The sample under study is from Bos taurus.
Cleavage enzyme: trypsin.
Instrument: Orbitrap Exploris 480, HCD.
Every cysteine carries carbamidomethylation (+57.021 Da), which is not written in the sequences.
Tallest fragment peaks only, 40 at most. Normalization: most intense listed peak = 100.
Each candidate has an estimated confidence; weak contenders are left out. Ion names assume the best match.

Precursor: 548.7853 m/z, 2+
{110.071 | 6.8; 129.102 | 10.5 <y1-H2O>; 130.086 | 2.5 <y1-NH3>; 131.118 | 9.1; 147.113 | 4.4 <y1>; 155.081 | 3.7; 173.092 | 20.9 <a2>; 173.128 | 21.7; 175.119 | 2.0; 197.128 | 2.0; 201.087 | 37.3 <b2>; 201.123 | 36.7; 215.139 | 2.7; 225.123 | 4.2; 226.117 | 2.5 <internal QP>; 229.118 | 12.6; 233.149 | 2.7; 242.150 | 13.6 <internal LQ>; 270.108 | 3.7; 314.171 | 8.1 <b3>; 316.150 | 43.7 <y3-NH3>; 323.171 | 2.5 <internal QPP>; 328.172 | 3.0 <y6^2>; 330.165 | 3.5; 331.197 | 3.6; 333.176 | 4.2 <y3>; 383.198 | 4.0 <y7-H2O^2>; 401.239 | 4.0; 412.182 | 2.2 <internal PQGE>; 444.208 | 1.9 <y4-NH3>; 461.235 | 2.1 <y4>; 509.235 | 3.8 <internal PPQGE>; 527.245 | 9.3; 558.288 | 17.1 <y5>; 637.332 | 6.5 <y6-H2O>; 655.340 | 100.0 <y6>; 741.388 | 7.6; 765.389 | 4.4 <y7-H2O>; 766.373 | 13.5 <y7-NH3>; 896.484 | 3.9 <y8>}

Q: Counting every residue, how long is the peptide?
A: 10 residues long.

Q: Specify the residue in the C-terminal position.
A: Lysine, written K.

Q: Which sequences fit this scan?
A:
* AELQPPQGEK | 99%

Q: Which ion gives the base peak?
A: Identity of m/z 655.340: y6 - the last 6 residues (PPQGEK), charge 1+.

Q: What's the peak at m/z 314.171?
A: The ion at m/z 314.171 is b3, corresponding to the first 3 residues (AEL), charge 1+.

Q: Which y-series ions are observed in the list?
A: y1, y3, y4, y5, y6 and y8.

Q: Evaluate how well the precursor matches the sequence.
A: Computed m/z 548.7853, giving 0.0 ppm error.